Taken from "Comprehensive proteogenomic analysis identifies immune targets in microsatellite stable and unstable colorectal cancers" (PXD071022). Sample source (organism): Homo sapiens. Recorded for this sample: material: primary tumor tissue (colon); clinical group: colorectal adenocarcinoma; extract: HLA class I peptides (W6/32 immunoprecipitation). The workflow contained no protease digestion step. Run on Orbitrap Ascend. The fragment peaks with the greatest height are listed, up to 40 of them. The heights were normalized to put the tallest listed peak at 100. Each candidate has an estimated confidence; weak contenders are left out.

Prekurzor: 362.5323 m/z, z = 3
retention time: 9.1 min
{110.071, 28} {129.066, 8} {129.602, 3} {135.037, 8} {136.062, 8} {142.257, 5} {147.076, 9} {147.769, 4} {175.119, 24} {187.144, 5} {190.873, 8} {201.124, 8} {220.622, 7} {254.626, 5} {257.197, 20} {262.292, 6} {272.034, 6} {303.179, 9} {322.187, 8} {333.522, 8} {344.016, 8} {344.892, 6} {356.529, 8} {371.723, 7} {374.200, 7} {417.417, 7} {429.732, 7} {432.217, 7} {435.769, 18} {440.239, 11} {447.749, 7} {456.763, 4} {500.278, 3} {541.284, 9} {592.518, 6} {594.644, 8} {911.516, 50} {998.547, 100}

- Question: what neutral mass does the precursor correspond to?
  1084.575 Da = 3 × (m/z − 1.00728).

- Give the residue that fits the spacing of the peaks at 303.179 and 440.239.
  A residue mass of 137.059, that of histidine (H), matches the observed gap of 137.060.

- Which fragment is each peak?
  y1 (175.12) | y2 (303.18) | y3 (440.24) | y3²⁺ (220.62) | y4 (541.28) | y7 (911.52) | y8 (998.55) | y8³⁺ (333.52) | b4 (432.22) | y7-NH3²⁺ (447.75) | a2 (147.08) | p-H2O³⁺ (356.53) | immonium H (110.07)

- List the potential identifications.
  SSTRLTHQR
Confidence in the match: high
Competing matches: none